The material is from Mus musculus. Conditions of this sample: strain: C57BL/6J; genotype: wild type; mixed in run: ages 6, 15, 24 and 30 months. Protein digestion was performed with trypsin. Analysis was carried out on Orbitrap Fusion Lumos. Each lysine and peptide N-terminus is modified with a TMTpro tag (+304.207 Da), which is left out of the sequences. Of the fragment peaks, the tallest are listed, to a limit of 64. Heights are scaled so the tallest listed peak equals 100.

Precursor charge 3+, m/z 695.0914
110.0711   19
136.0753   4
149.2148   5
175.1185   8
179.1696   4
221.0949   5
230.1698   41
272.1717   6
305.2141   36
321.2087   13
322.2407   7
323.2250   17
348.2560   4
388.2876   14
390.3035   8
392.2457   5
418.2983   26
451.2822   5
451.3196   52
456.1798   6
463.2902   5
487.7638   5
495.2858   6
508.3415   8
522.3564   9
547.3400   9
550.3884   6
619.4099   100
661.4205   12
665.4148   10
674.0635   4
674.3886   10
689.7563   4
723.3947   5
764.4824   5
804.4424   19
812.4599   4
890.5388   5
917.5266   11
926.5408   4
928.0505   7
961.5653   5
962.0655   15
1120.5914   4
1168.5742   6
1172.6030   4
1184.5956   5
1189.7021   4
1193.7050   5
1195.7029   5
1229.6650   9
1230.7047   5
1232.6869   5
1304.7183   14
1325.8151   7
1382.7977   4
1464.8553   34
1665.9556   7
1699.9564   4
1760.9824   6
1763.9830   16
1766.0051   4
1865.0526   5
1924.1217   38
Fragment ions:
ion	m/z
y1 +K	451.3196
y2 +A	522.3564
y3 +P	619.4099
y9	1665.9556
b1 +L	418.2983
b2 +E	547.3400
b4 +QE	804.4424
b5 +L	917.5266
b7 +KD	1464.8553
a1	390.3035
internal LKD	661.4205
intact tag	305.2141
Potential peptides:
1. LEQELKDPAK 0.99
Modifications: only the fixed ones | Precursor error: +0.8 ppm | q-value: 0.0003 | From protein: DCN1-like protein 2 (Dcun1d2, Q8BZJ7)